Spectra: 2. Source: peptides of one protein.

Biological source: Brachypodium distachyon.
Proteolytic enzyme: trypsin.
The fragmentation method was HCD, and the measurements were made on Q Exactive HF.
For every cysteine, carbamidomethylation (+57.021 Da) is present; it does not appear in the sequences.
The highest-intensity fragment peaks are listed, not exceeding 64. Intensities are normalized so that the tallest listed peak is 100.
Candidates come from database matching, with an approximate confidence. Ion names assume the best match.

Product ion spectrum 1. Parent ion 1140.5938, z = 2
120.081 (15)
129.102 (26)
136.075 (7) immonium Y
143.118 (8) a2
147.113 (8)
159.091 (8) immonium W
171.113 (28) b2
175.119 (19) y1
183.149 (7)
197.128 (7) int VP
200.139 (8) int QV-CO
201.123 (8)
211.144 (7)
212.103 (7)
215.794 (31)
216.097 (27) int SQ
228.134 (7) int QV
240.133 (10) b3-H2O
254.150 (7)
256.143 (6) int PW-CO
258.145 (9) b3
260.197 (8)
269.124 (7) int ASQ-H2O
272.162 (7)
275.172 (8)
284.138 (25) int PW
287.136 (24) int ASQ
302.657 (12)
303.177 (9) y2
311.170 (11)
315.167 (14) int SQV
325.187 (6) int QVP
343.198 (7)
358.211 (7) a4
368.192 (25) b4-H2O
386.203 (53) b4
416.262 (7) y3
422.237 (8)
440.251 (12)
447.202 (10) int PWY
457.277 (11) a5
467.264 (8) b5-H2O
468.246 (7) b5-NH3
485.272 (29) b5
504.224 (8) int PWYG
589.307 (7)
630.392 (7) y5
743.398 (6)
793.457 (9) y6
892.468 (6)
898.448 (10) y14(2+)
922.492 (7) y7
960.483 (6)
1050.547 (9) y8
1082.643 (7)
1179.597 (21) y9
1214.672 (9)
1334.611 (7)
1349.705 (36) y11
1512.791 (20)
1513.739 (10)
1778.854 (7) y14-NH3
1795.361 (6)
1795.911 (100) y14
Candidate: VASQVPWYGIEQEYTLLQR
Assignment confidence: very strong, 99%

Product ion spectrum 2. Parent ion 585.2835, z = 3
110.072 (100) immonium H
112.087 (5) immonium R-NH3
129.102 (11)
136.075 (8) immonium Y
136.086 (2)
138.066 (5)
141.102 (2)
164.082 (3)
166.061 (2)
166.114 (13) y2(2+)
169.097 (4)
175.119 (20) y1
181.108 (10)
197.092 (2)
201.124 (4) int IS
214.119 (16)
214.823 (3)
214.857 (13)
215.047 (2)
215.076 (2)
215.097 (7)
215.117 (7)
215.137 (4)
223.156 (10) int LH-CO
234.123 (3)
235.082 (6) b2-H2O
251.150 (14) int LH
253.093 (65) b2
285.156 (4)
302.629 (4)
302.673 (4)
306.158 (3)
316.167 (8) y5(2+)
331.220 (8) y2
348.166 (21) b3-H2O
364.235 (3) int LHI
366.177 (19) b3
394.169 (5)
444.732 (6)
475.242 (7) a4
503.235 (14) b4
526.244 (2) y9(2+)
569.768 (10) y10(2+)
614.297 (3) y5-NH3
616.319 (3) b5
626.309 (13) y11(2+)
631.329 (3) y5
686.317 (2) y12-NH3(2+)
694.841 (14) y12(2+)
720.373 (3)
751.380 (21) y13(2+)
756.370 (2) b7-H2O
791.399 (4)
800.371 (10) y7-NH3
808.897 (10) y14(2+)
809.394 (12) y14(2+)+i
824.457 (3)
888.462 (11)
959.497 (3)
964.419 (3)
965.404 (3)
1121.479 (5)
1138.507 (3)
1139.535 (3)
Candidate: HDLHISAYGEGNERR
Assignment confidence: very strong, 99%

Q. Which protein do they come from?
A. Glutamine synthetase (LOC100842712, I1J2T4).

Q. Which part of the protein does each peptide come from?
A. VASQVPWYGIEQEYTLLQR (177-195), HDLHISAYGEGNERR (335-349).

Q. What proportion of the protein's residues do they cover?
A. Out of 430 residues, 34; that is 8%.